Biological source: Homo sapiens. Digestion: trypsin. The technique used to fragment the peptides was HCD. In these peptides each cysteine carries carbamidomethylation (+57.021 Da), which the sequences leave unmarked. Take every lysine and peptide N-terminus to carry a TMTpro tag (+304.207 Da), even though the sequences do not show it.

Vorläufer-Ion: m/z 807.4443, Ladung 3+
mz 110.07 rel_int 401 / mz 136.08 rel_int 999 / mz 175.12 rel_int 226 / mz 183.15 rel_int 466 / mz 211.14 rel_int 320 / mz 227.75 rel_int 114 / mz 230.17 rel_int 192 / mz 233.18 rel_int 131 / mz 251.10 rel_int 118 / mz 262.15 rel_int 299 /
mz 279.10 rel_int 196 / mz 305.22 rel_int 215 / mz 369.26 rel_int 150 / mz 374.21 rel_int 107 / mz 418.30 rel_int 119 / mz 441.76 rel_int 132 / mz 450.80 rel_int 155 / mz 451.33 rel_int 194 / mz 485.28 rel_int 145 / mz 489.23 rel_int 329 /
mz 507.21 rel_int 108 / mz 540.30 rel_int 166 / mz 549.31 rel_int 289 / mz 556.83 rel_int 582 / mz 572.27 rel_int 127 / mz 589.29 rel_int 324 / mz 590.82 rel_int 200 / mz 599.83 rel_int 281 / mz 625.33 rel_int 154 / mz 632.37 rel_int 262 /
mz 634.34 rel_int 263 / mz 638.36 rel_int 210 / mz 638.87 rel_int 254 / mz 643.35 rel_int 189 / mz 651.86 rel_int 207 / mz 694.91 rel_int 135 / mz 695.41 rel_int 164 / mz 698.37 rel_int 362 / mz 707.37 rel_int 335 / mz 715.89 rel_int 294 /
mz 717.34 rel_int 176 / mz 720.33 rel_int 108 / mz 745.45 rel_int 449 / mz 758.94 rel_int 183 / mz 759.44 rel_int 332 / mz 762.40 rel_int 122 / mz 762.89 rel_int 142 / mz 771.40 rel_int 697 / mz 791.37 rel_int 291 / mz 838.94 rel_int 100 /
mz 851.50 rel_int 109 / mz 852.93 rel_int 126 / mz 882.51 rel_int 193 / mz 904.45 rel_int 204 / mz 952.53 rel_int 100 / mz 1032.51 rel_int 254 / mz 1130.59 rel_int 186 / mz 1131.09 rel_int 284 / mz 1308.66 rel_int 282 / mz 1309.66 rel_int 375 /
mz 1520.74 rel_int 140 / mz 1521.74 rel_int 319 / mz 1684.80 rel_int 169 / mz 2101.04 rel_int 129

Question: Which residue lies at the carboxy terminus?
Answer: The residue is arginine (R).

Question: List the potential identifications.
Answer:
1. KYPDYIQIAMPTESR: confident

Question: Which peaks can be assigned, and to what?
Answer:
m/z 136.08: imm Y
m/z 175.12: y1
m/z 262.15: y2
m/z 305.22: whole tag
m/z 369.26: b1++
m/z 450.80: b2++
m/z 489.23: internal-PDYI
m/z 556.83: b4++
m/z 572.27: y5-NH3
m/z 589.29: y5
m/z 638.36: b5++
m/z 638.87: b5++ iso1
m/z 694.91: b6++
m/z 695.41: b6++ iso1
m/z 720.33: y6
m/z 758.94: b7++
m/z 759.44: b7++ iso1
m/z 791.37: y7
m/z 904.45: y8
m/z 1032.51: y9
m/z 1308.66: y11
m/z 1309.66: y11 iso1
m/z 1520.74: y13

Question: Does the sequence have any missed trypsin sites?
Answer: 1, namely after K1.

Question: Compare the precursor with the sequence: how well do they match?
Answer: The m/z should be 807.4428 in theory, so the error is +1.8 ppm.

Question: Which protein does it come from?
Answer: Phosphatidylcholine:ceramide cholinephosphotransferase 2 (SGMS2, Q8NHU3), residues 55 to 69.